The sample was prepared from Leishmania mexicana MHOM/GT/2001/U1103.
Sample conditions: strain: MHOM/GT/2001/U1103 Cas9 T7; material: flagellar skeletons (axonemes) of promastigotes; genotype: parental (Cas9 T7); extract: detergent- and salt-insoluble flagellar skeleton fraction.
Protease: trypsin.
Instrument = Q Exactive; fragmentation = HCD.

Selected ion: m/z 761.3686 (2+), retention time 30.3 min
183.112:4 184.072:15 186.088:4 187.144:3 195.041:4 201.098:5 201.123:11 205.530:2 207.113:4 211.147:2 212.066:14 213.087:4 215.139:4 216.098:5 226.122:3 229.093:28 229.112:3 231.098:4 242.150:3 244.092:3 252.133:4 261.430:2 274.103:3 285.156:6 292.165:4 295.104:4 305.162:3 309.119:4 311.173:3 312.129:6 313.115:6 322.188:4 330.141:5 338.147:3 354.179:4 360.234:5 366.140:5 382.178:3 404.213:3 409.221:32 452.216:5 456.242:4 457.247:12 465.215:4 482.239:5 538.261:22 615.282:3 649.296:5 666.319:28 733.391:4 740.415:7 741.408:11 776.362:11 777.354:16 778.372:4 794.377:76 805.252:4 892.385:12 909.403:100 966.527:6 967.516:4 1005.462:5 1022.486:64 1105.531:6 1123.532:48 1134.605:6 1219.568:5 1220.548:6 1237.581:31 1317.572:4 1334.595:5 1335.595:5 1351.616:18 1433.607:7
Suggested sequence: VANNTLDQQESFR
Match confidence: 0.99
Elemental formula: C63H100N20O24 | Calculated monoisotopic mass: 1520.7219 Da | Mass error: +0.5 ppm | Explained intensity: 74% | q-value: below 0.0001 | Taxon: Leishmania mexicana | Measured neutral mass: 1520.723 Da
Fragment assignments:
y(7) 909.40
y(6) 794.38
y(8) 1022.49
y(9) 1123.53
y(3) 409.22
y(10) 1237.58
y(5) 666.32
NN internal 229.09
y(4) 538.26
y(11) 1351.62
y(6)-17 777.35
y(7)-17 892.39
y(6)-18 776.36
NNT-18 internal 312.13
b(3) 285.16
y(9)-18 1105.53
y(10)-17 1220.55
y(11)-17 isotope 1335.60
NT internal 216.10
NNT internal 330.14
y(10)-18 1219.57
b(5)-18 482.24
y(5)-17 649.30
y(11)-17 1334.60
NN-28 internal 201.10
y(8)-17 1005.46
y(2) 322.19
AN internal 186.09
TL internal 215.14
y(2)-17 305.16
b(4)-17 382.18
DQ internal 244.09
TL-28 internal 187.14